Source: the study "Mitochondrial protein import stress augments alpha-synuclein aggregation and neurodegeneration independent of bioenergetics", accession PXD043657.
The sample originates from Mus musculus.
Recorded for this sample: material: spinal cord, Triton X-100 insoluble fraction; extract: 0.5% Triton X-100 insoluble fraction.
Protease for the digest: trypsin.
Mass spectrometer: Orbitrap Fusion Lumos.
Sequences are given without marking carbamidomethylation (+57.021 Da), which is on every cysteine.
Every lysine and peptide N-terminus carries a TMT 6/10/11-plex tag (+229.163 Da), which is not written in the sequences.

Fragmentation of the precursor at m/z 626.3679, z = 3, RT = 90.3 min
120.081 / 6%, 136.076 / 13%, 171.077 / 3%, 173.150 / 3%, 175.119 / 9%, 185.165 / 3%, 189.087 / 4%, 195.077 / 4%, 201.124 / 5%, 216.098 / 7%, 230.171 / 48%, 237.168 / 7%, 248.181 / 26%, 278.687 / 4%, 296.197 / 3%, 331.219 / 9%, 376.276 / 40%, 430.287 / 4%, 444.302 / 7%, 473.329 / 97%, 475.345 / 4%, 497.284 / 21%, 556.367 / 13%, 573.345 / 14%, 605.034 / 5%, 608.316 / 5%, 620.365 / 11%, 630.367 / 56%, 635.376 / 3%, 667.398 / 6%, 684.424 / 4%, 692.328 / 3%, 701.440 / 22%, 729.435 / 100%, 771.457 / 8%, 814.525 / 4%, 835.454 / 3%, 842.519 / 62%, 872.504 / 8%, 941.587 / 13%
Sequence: TIEGVIVTSQM(ox)PK
Est. probability: 99%
Monoisotopic mass: 1876.0745 Da
Explained intensity: 82%
Cleavages seen: 11 of 12
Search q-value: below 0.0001
Protein match: AP-3 complex subunit mu-2 (Ap3m2, Q8R2R9)
Protein positions: 304-316
Protein's organism: Mus musculus
Neutral mass: 1876.082 Da
Order taken from the database: S9-Q10
Assigned peaks: int(TS-H2O) = 171.077, int(TS) = 189.087, int(VT) = 201.124, int(SQ) = 216.098, whole tag = 230.171, y2^2 = 237.168, b1 = 331.219, y1 = 376.276, b2 = 444.302, y2 = 473.329, y3-CH4SO = 556.367, b3 = 573.345, precursor-CH4SO^3 = 605.034, y3 = 620.365, b4 = 630.367, y4-CH4SO = 684.424, a5 = 701.440, b5 = 729.435, y5-CH4SO = 771.457, a6 = 814.525, y5 = 835.454, b6 = 842.519, y6-CH4SO = 872.504, b7 = 941.587